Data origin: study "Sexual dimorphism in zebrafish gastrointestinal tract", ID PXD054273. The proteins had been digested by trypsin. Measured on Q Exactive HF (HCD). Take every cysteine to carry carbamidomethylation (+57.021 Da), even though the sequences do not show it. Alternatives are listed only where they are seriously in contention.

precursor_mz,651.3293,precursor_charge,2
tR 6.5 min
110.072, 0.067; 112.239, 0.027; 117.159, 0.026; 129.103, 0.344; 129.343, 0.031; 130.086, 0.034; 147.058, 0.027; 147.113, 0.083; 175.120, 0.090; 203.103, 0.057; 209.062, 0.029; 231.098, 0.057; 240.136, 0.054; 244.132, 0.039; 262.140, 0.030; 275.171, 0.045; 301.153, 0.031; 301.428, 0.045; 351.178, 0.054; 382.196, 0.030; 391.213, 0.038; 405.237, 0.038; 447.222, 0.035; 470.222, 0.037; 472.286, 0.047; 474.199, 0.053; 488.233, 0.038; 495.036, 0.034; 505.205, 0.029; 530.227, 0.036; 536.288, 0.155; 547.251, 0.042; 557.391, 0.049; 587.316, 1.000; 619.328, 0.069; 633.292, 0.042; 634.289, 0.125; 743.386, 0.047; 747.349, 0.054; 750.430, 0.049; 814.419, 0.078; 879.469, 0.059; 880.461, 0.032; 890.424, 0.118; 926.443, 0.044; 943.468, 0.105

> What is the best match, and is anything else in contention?
TEKEAAM(ox)LHGAK - 99%

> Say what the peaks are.
110.072 -> imm. H; 129.103 -> y1-H2O; 130.086 -> y1-NH3; 147.113 -> y1; 203.103 -> a2; 231.098 -> b2; 275.171 -> y3; 470.222 -> b4-H2O; 488.233 -> b4; 536.288 -> y10 2+; 619.328 -> parent-CH4SO 2+; 743.386 -> y7; 750.430 -> y8-CH4SO; 814.419 -> y8; 879.469 -> y9-CH4SO; 890.424 -> b8; 926.443 -> y9-NH3; 943.468 -> y9

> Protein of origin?
Amine oxidase (aoc2, A0A8M1N4I9), residues 559 to 570.

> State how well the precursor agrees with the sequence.
The error is -0.4 ppm, given a calculated m/z of 651.3295.